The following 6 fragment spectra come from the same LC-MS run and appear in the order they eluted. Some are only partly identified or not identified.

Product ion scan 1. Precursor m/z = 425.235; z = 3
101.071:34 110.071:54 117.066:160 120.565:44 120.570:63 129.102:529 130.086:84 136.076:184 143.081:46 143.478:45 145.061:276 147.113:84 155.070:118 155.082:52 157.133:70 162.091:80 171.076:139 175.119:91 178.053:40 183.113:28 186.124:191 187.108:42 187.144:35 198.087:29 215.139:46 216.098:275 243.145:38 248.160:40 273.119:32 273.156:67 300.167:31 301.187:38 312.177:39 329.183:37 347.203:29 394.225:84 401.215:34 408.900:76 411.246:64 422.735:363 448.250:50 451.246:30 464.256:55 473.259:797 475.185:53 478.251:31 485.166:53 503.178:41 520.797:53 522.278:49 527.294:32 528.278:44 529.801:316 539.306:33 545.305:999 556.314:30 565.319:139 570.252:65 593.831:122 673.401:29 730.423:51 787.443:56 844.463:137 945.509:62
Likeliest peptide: SGALTGGGKPTTGR[Methyl] (prob. 50%); alternatively none of these (prob. 50%)
Neutral mass: 1272.683 Da
What each peak is: a2 117.066, b2 145.061, int GK 186.124, int LT-28 187.144, b3-18 198.087, int LT 215.139, b3 216.098, int GGK 243.145, int TGGG 273.119, y5^2+ 273.156, int GGGK 300.167, a4 301.187, b4 329.183, y3 347.203, y8^2+ 394.225, y9^2+ 422.735, y4 448.250, y10^2+ 473.259, y11-18^2+ 520.797, y5-18 527.294, y5-17 528.278, y11^2+ 529.801, y5 545.305, y12-18^2+ 556.314, y12^2+ 565.319, y13^2+ 593.831, y6 673.401, y7 730.423, y8 787.443, y9 844.463, y10 945.509

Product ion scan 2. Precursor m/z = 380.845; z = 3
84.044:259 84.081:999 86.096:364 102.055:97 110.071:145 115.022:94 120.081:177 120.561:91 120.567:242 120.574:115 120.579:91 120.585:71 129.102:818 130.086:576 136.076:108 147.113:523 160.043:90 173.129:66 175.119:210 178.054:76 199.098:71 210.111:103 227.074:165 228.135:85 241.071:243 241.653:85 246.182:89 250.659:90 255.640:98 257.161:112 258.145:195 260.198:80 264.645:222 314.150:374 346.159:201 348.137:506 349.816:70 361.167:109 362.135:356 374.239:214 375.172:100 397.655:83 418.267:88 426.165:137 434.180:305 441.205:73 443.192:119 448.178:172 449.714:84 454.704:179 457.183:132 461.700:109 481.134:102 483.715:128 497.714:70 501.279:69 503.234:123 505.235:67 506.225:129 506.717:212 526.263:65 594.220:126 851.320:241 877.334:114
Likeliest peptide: NQAEIEATVK + a calcium ion in place of two protons (+37.947 Da) (site open) (prob. 90%)
Protein match: Mitotic chromosome and X-chromosome-associated protein mix-1 (mix-1, Q09591) | Neutral mass: 1139.513 Da
What each peak is: imm E-18 84.044, imm K-17 84.081, imm L/I 86.096, imm E 102.055, y1-18 129.102, y1-17 130.086, y1 147.113, y2 246.182, b3 314.150, parent-17^3+ 375.172, y4 418.267, y8-17^2+ 441.205, y8^2+ 449.714, b4 481.134, y9-17^2+ 505.235, b5 594.220, b8-18 877.334

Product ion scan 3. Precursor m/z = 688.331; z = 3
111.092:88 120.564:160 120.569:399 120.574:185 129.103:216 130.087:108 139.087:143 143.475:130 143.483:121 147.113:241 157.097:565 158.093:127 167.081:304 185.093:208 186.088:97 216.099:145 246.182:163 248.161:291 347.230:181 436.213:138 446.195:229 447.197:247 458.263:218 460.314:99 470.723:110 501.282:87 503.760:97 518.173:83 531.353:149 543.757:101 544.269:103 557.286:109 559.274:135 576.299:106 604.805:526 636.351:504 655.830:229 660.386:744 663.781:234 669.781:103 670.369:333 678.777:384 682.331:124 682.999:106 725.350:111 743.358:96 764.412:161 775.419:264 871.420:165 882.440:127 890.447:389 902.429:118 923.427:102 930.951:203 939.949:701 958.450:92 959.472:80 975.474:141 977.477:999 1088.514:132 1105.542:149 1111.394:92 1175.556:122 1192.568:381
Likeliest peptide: [Carbamyl]-AANSKDIQSQSDDEALVTK (prob. 60%); alternatively AANSK[Carbamyl]DIQSQSDDEALVTK (prob. 10%); alternatively none of these (prob. 30%)
Too few site-determining ions to place the modification firmly.
Neutral mass: 2061.971 Da
What each peak is under the best match: y1-18 129.103, y1-17 130.087, y1 147.113, a2 158.093, b2 186.088, int QS 216.099, y2 248.161, y3 347.230, b8^2+ 436.213, y4 460.314, b9-18^2+ 470.723, y5 531.353, b10^2+ 543.757, y10-18^2+ 544.269, y6 660.386, parent-18^3+ 682.331, b7-18 725.350, b7 743.358, y7 775.419, b8 871.420, y16^2+ 882.440, y8 890.447, y17-17^2+ 930.951, b9 958.450, y9-18 959.472, y9 977.477, y10-17 1088.514, y10 1105.542, y11-17 1175.556, y11 1192.568

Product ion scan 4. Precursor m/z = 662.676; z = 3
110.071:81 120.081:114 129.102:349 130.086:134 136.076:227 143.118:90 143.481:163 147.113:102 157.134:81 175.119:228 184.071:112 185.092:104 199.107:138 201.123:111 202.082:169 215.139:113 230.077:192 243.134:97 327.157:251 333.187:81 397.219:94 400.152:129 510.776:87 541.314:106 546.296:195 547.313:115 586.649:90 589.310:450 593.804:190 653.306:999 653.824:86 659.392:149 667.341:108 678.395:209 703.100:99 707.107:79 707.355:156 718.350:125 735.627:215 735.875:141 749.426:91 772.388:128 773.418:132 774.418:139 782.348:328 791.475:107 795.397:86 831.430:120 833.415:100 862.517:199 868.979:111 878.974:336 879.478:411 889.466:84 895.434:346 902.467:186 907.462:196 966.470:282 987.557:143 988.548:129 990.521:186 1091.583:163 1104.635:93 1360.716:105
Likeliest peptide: NDPGNKPALIALEPM[Oxidation]YAR (prob. 85%); alternatively none of these (prob. 15%)
Chemical formula: C87H140N24O27S | Cleavages seen: 8 of 17 | Protein match: Mitotic chromosome and X-chromosome-associated protein mix-1 (mix-1, Q09591) | Neutral mass: 1985.006 Da
What each peak is: imm Y 136.076, y1 175.119, a2 202.082, b2 230.077, y5^2+ 327.157, int PGNK 397.219, b10^2+ 510.776, b11^2+ 546.296, y5-64 589.310, y5 653.306, y6-64 718.350, y6 782.348, y7-64 831.430, y16^2+ 878.974, y16^2+ isotope 879.478, y7 895.434, y8-64 902.467, b9 907.462, y8 966.470, b11 1091.583, y12 1360.716

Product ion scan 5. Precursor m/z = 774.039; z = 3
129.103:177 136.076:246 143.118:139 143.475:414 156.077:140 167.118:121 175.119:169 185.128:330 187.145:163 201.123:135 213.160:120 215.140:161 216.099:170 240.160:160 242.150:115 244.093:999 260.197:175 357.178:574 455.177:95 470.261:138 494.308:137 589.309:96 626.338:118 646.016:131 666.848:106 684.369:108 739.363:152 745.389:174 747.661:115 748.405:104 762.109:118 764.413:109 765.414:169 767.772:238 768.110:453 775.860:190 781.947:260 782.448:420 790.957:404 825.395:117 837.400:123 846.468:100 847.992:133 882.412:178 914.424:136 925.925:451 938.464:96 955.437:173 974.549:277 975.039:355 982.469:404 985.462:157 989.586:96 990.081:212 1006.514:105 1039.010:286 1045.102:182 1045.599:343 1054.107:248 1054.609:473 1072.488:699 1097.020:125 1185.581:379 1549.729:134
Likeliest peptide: AD[Carbamidomethyl]LLSDVSNYISADDTAHDLK (prob. 40%); alternatively [Carbamidomethyl]-ADLLSDVSNYISADDTAHDLK (prob. 30%); alternatively none of these (prob. 30%)
Too few site-determining ions to place the modification firmly.
Neutral mass: 2319.095 Da
What each peak is under the best match: y1-18 129.103, imm Y 136.076, a2 216.099, b2 244.093, y2 260.197, b3 357.178, b4 470.261, y6 684.369, y16^2+ 882.412, y8 914.424, y17^2+ 925.925, b9-17 955.437, y18^2+ 982.469, y9 985.462, y19^2+ 1039.010, y10 1072.488, y11 1185.581, y14 1549.729

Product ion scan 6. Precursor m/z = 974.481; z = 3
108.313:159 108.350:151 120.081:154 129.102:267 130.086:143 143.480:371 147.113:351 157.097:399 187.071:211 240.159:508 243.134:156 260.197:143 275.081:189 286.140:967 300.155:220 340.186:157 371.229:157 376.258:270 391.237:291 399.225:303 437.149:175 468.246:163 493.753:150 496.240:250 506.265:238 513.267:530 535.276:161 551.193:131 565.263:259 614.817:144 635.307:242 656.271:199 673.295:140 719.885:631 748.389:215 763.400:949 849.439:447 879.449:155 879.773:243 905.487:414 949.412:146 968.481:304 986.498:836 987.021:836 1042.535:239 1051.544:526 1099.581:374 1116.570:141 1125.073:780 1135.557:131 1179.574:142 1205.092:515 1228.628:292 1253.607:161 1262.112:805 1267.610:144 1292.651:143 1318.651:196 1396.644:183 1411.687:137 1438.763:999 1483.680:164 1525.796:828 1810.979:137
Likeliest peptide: [Formyl]-KVGELNC[Carbamidomethyl]FEYKSPLEIHTIEDMIK (prob. 60%); alternatively KVGELNC[Carbamidomethyl]FEYK[Formyl]SPLEIHTIEDMIK (prob. 25%); alternatively none of these (prob. 15%)
Too few site-determining ions to place the modification firmly.
Protein match: Condensin complex subunit dpy-26 (dpy-26, G5EGE9) | Neutral mass: 2920.421 Da
What each peak is under the best match: imm F 120.081, a1 129.102, y1-17 130.086, y1 147.113, b1 157.097, int GE 187.071, int EL 243.134, y2 260.197, int NC[Carbamidomethyl] 275.081, int VGE 286.140, int GEL 300.155, int PLE 340.186, y3 391.237, int VGEL 399.225, int C[Carbamidomethyl]FE 437.149, y8^2+ 493.753, y4 506.265, int NC[Carbamidomethyl]FE 551.193, y10^2+ 614.817, y5 635.307, y12^2+ 719.885, y6 748.389, y13^2+ 763.400, y7 849.439, b16^2+ 968.481, y8 986.498, y9 1099.581, b19-17^2+ 1135.557, y10 1228.628, y12 1438.763, b12 1483.680, y13 1525.796

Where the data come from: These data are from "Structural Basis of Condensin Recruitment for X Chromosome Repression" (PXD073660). Organism(s): Caenorhabditis elegans. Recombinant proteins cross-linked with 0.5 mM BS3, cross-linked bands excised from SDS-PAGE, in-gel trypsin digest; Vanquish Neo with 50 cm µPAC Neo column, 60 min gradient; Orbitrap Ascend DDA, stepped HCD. Sample conditions: treatment: BS3 cross-linking; dose: 0.5 mM BS3; extract: in-gel trypsin digest of cross-linked bands. Enzymatic digestion was performed using trypsin. Mass spectrometer used: Orbitrap Ascend.